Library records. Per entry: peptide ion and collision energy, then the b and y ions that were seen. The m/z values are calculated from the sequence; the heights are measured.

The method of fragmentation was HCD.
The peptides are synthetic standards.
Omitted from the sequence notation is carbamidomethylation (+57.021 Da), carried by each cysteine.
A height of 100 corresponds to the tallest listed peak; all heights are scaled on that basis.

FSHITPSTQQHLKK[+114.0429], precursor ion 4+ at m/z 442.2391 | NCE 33
(1083.591 8) y8
(996.559 14) y7
(767.452 12) y5
(639.394 38) y4
(590.825 69) y9 2+
(586.298 47) b5
(542.299 43) y8 2+
(540.294 7) y13 3+
(502.335 33) y3
(498.783 20) y7 2+
(485.251 33) b4
(389.251 42) y2
(372.167 100) b3
(342.179 6) b6 2+
(293.653 19) b5 2+
(261.156 50) y1
(235.108 12) b2

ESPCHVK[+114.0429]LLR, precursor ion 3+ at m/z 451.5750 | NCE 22
(879.552 1) y6
(742.493 1) y5
(643.425 4) y4
(612.338 5) y9 2+
(568.821 100) y8 2+
(520.295 16) y7 2+
(440.280 8) y6 2+
(401.287 7) y3
(371.750 5) y5 2+
(322.216 4) y4 2+
(288.203 2) y2
(217.082 5) b2
(175.119 1) y1

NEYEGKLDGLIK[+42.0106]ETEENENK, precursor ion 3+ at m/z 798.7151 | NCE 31
(1560.739 6) y13
(1445.712 4) y12
(1275.606 17) y10
(1232.616 34) b11
(1162.522 81) y9
(1119.532 45) b10
(1076.026 15) y18 2+
(1006.448 19) b9
(992.417 98) y8
(949.426 13) b8
(929.973 6) y16 2+
(863.374 100) y7
(834.399 6) b7
(762.326 33) y6
(721.315 7) b6
(638.307 7) y10 2+
(633.284 36) y5
(581.765 20) y9 2+
(536.199 4) b4
(504.241 38) y4
(407.156 35) b3
(390.198 12) y3
(261.156 45) y2
(244.093 85) b2
(147.113 17) y1